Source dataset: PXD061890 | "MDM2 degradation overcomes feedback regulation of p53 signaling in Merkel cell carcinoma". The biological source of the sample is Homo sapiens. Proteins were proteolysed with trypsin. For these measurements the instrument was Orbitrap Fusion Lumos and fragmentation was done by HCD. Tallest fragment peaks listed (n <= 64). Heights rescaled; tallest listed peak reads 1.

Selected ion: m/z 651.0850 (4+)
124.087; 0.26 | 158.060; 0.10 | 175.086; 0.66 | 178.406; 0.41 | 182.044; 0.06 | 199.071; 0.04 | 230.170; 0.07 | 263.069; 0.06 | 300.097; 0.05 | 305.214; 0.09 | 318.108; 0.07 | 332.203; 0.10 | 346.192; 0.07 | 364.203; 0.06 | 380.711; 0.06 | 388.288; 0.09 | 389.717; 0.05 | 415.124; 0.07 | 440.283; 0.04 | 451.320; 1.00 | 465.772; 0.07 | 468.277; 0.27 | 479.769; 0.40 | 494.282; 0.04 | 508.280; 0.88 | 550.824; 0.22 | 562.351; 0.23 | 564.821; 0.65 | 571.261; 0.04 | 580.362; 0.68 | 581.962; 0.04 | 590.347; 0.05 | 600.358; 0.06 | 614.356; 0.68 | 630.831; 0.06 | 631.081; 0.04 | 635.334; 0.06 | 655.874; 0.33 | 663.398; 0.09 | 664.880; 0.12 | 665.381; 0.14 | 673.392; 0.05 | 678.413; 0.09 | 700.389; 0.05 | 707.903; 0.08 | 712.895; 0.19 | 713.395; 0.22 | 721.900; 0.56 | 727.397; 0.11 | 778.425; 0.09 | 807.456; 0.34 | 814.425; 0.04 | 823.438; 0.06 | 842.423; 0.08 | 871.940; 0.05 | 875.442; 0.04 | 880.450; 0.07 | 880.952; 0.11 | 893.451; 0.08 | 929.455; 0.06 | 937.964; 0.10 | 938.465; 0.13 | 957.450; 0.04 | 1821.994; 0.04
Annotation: 451.320 y1 +K(+304.21), 580.362 y2 +E, 727.397 y3 +M(+15.99), 364.203 y3 2+, 842.423 y4 +D, 957.450 y5 +D, 468.277 b1 +(+304.21)-Y, 678.413 b3 +PI, 807.456 b4 +E, 614.356 b8 2+, 664.880 b9 2+ +T, 721.900 b10 2+ +N, 880.450 b12 2+ +W(+15.99)D, 937.964 b13 2+ +D, 562.351 y2-H2O, 663.398 y3-CH4SO, 332.203 y3-CH4SO 2+, 778.425 y4-CH4SO, 893.451 y5-CH4SO, 571.261 y6-H2O 2+, 655.874 b9-H2O 2+, 712.895 b10-H2O 2+, 814.425 b11-NH3 2+, 871.940 b12-NH3 2+, 929.455 b13-NH3 2+, 440.283 a1, 263.069 internal-DM(+15.99), 318.108 internal-W(+15.99)D, 305.214 intact tag, 665.381 b9 2+ 13C, 713.395 b10-H2O 2+ 13C, 880.952 b12 2+ 13C, 938.465 b13 2+ 13C
Top candidate: (+304.21)-YPIEHGIITNW(+15.99)DDM(+15.99)EK(+304.21) - 90%
Elemental formula: C104[13C]14H179N23[15N]4O36S
Error: +1.2 ppm
Explained intensity: 57%
Bonds covered: 11 of 15
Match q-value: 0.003